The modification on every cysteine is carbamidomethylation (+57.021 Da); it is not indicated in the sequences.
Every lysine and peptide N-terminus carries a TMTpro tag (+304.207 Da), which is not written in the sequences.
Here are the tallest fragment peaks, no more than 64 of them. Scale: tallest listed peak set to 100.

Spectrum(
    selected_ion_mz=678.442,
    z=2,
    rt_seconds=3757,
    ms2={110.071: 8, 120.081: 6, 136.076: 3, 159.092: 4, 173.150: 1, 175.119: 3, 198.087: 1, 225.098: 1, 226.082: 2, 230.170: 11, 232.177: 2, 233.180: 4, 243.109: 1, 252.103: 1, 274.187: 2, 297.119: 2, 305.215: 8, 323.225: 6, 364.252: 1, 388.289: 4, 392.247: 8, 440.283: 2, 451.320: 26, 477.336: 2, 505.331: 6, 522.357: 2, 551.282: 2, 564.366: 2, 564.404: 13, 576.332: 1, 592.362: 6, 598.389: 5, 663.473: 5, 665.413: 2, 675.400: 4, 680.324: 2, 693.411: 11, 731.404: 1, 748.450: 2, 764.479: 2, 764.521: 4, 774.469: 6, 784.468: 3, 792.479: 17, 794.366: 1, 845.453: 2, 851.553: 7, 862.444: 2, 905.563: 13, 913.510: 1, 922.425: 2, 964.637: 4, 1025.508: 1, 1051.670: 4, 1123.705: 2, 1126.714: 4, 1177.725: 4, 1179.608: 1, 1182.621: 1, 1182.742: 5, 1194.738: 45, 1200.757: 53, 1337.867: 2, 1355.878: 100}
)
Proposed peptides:
- SLSTVLK, 0.99
Formula: C49[13C]14H112N10[15N]4O17
Calculated mass: 1354.8681 Da
Explained intensity: 54%
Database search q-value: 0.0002
From protein: 1-phosphatidylinositol 3-phosphate 5-kinase (Pikfyve, A0A8I5YBG1)
Protein positions: 162-168
Species: Rattus norvegicus
Observed mass: 1354.869 Da
Peak annotations: 305.22 is cleaved tag, 364.25 is a(1), 392.25 is b(1), 451.32 is y(1), 477.34 is a(2), 505.33 is b(2), 564.37 is a(3), 564.40 is y(2), 592.36 is b(3), 663.47 is y(3), 665.41 is a(4), 675.40 is b(4)-18, 693.41 is b(4), 764.48 is a(5), 764.52 is y(4), 774.47 is b(5)-18, 792.48 is b(5), 851.55 is y(5), 905.56 is b(6), 964.64 is y(6), 1355.88 is precursor

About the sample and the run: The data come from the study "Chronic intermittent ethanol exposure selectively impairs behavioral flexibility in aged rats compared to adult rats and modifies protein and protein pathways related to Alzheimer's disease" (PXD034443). The biological source of the sample is Rattus norvegicus. For digestion, trypsin was used. Acquisition was done on Q Exactive HF.